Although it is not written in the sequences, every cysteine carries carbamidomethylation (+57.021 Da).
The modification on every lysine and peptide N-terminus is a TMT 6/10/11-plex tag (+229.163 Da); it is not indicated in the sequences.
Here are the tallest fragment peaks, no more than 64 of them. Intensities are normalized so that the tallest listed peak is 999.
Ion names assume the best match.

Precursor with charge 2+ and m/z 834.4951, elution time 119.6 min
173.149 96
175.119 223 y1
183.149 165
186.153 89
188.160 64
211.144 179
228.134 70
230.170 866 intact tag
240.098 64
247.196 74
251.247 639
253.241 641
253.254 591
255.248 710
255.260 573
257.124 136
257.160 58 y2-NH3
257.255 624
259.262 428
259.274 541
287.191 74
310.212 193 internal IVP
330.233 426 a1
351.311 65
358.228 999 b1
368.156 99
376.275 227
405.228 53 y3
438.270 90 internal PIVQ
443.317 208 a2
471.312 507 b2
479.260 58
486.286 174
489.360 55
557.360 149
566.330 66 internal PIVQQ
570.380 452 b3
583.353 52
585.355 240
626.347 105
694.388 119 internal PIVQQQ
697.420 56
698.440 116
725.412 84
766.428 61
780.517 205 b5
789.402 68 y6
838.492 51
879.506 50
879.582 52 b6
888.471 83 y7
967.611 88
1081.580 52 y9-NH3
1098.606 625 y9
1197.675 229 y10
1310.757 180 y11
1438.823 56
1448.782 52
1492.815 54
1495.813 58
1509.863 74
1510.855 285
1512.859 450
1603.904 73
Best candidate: QIVPIVQQQMVR [high, 99%]
Modified residues: only the fixed ones | Monoisotopic mass: 1666.9755 Da | Error: +0.1 ppm | Share of listed intensity explained: 40% | Bond coverage: 7 of 11 | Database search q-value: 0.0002 | Taxon: Mytilus galloprovincialis | Observed mass: 1666.976 Da

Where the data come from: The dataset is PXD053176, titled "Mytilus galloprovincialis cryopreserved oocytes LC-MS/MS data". The specimen is from Mytilus galloprovincialis. Sample details: material: oocytes; multiplexed conditions: seawater control, DMSO 1.5 M, ethylene glycol 1.5 M, each cryoprotectant with flash freezing or monitored slow freezing; fraction: 7. Digest: trypsin. Measurements were performed with LTQ Orbitrap Elite as the instrument.